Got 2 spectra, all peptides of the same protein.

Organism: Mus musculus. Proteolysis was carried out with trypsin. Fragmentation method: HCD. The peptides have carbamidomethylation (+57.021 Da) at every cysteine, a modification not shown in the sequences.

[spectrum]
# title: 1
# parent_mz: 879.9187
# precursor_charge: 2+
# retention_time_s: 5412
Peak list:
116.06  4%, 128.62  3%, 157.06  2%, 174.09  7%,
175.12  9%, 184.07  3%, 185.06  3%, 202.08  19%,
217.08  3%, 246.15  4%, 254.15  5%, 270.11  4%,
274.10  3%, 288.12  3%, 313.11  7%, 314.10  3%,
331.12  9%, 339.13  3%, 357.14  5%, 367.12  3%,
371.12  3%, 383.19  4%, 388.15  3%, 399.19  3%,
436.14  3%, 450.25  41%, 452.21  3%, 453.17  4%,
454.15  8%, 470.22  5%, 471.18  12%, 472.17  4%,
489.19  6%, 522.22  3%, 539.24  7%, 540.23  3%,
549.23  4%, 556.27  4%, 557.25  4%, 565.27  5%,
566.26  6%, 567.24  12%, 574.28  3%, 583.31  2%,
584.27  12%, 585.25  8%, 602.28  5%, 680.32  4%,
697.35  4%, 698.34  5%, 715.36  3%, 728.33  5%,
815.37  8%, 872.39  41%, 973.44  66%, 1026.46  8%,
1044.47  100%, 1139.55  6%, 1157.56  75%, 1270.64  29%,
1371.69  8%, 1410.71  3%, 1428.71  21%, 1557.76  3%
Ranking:
1. NSEGTLLATGSYDGFAR | confident, 99%
Labelled peaks:
174.09	a2
175.12	y1
184.07	b2-H2O
185.06	b2-NH3
202.08	b2
217.08	int SE
246.15	y2
270.11	int EGT-H2O
274.10	int SEG
288.12	int EGT
313.11	b3-H2O
314.10	b3-NH3
331.12	b3
371.12	b4-NH3
388.15	b4
450.25	y4
471.18	b5-H2O
472.17	b5-NH3
489.19	b5
565.27	y5
574.28	a6
584.27	b6-H2O
585.25	b6-NH3
602.28	b6
697.35	b7-H2O
698.34	b7-NH3
715.36	b7
728.33	y6
815.37	y7
872.39	y8
973.44	y9
1026.46	y10-H2O
1044.47	y10
1139.55	y11-H2O
1157.56	y11
1270.64	y12
1371.69	y13
1428.71	y14
1557.76	y15

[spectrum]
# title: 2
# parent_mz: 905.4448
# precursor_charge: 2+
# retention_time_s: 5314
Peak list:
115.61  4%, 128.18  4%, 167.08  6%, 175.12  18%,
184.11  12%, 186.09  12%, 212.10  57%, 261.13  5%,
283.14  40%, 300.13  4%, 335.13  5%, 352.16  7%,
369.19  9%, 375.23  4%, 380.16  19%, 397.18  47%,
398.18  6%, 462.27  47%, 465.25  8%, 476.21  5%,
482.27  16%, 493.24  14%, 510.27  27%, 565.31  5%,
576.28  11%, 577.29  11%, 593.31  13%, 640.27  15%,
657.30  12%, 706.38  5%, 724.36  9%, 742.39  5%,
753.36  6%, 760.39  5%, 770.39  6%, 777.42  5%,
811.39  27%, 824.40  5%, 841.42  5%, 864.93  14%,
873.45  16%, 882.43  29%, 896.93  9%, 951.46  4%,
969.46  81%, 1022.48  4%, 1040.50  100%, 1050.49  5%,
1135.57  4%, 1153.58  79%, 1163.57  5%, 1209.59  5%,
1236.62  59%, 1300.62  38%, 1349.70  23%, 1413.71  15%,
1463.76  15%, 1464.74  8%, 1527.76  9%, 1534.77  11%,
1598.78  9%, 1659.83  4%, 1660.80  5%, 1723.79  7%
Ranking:
1. PNANLM[+15.9949]LASASFDSTVR | confident, 98%
Labelled peaks:
175.12	y1
184.11	a2
186.09	int NA
212.10	b2
261.13	int LM[+15.9949]
283.14	b3
300.13	int NAN
369.19	a4
375.23	y3
380.16	b4-NH3
397.18	b4
462.27	y4
482.27	a5
493.24	b5-NH3
510.27	b5
577.29	y5
593.31	b6-CH4SO
640.27	b6-NH3
657.30	b6
724.36	y6
742.39	a7
753.36	b7-NH3
770.39	b7
811.39	y7
824.40	b8-NH3
841.42	b8
873.45	parent-CH4SO^2+
882.43	y8
896.93	parent-NH3^2+
951.46	y9-H2O
969.46	y9
1022.48	y10-H2O
1040.50	y10
1135.57	y11-H2O
1153.58	y11
1236.62	y12-CH4SO
1300.62	y12
1349.70	y13-CH4SO
1413.71	y13
1527.76	y14
1598.78	y15

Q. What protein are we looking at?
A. F-box-like/WD repeat-containing protein TBL1XR1 (Tbl1xr1, Q8BHJ5).

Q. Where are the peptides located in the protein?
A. NSEGTLLATGSYDGFAR (234-250), PNANLMLASASFDSTVR (409-425).

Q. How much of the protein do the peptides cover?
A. The peptides cover 34 of the 514 residues, i.e. 7%.